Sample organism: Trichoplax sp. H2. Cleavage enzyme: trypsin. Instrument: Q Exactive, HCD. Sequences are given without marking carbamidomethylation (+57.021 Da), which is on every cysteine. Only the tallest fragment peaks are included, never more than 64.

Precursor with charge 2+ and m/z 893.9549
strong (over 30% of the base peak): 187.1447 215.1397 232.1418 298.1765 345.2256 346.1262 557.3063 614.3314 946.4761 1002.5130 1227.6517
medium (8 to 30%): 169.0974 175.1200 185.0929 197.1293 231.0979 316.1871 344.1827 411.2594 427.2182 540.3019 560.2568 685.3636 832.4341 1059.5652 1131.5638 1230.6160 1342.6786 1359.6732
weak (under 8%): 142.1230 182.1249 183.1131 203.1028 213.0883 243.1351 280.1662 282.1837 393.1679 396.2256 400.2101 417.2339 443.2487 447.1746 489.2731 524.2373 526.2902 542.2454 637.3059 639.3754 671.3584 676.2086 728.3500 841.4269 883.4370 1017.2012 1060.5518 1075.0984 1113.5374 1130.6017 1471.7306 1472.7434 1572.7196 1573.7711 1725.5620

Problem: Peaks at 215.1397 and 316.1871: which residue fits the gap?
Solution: The spacing of 101.0474 matches threonine (T), whose residue mass is 101.0477.

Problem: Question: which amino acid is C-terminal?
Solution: R, arginine.

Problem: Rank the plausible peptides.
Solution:
1) LTTEDPALNFQPDIGR (99%)

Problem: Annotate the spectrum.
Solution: 169.0974 -> internal PA; 175.1200 -> y1; 185.0929 -> internal DP-CO; 187.1447 -> a2; 197.1293 -> b2-H2O; 203.1028 -> internal TT; 213.0883 -> internal DP; 215.1397 -> b2; 231.0979 -> internal TE; 232.1418 -> y2; 282.1837 -> internal PAL; 298.1765 -> b3-H2O; 316.1871 -> b3; 345.2256 -> y3; 346.1262 -> internal TED; 396.2256 -> internal PALN; 427.2182 -> b4-H2O; 447.1746 -> internal TTED; 542.2454 -> b5-H2O; 557.3063 -> y5; 560.2568 -> b5; 614.3314 -> y11²⁺; 671.3584 -> internal PALNFQ; 685.3636 -> y6; 728.3500 -> b7; 832.4341 -> y7; 841.4269 -> b8; 946.4761 -> y8; 1059.5652 -> y9; 1130.6017 -> y10; 1227.6517 -> y11; 1230.6160 -> b11; 1342.6786 -> y12; 1471.7306 -> y13
Another precursor seems to contribute: TITLEVEPSDTIENVK, 2+, precursor 894.47. Ions: 1002.5130 -> y9; 1131.5638 -> y10; 1359.6732 -> y12; 1472.7434 -> y13